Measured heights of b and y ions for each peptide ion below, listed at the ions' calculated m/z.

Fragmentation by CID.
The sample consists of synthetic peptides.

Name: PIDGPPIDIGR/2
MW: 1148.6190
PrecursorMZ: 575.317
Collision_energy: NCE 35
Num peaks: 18
175.119 2 y1
211.144 18 b2
232.140 5 y2
326.171 25 b3
345.224 36 y3
383.193 19 b4
384.224 8 y7^2+
460.251 9 y4
480.245 5 b5
526.790 4 y10^2+
670.388 10 y6
690.382 4 b7
767.441 53 y7
805.409 26 b8
824.462 40 y8
918.493 2 b9
939.489 100 y9
1052.573 5 y10

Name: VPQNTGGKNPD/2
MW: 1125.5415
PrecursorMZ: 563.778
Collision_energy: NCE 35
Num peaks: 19
231.098 59 y2
345.140 13 y3
439.230 12 b4
448.733 8 b9^2+
465.717 7 y9^2+
473.235 7 y4
497.259 21 b10^2+
514.244 100 y10^2+
530.257 6 y5
540.278 24 b5
587.278 20 y6
597.299 2 b6
654.321 3 b7
688.326 6 y7
782.416 26 b8
802.369 13 y8
896.458 34 b9
930.428 7 y9
1027.480 2 y10

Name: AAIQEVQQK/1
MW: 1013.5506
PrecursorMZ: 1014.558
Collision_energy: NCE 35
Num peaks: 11
384.224 10 b4
403.230 39 y3
502.298 87 y4
513.267 53 b5
612.335 100 b6
631.341 54 y5
740.394 69 b7
759.400 47 y6
868.452 68 b8
872.484 52 y7
943.521 5 y8

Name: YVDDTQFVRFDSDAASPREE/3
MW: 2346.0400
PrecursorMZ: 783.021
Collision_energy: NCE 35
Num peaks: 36
263.139 6 b2
378.166 2 b3
433.204 1 y3
493.193 4 b4
530.257 28 y4
562.772 4 b9^2+
594.241 3 b5
612.262 1 y11^2+
617.289 41 y5
636.306 1 b10^2+
688.326 32 y6
690.313 37 y12^2+
693.820 17 b11^2+
722.299 8 b6
737.336 9 b12^2+
739.847 11 y13^2+
759.363 20 y7
794.849 4 b13^2+
813.381 14 y14^2+
830.368 29 b14^2+
865.886 38 b15^2+
869.368 4 b7
874.390 7 y8
877.411 10 y15^2+
909.402 25 b16^2+
927.935 10 y16^2+
961.422 12 y9
968.436 8 b8
985.448 8 y17^2+
1035.979 5 b18^2+
1042.961 100 y18^2+
1076.449 2 y10
1092.496 5 y19^2+
1100.501 2 b19^2+
1124.537 3 b9
1223.517 3 y11